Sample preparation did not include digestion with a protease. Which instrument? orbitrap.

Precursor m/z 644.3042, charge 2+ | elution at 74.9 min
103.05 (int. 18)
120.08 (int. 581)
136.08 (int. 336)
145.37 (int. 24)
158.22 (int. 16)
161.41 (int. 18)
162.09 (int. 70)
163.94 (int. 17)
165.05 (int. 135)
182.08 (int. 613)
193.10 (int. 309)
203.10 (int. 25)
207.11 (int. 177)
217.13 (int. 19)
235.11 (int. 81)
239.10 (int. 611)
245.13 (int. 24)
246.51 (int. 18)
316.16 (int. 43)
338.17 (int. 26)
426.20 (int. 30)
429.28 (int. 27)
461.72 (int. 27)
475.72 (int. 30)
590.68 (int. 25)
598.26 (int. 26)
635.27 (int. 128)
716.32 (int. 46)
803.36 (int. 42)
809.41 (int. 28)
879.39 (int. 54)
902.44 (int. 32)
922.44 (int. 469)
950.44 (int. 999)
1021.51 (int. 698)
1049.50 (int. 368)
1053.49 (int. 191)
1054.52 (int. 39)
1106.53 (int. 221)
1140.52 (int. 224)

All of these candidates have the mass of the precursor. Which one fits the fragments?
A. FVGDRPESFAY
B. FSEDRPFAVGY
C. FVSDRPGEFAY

B = FSEDRPFAVGY. Tally of matched b and y ions: 3 for A, 13 for B and 3 for C.

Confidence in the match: 99%
Peaks accounted for:
182.08: y1
239.10: y2
338.17: y3
809.41: y7
1053.49: y9
1140.52: y10
235.11: b2
635.27: b5
879.39: b7
950.44: b8
475.72: b8(2+)
1049.50: b9
1106.53: b10
207.11: a2
922.44: a8
1021.51: a9
217.13: int. PF-CO
245.13: int. PF
316.16: int. PFA
120.08: immonium F
136.08: immonium Y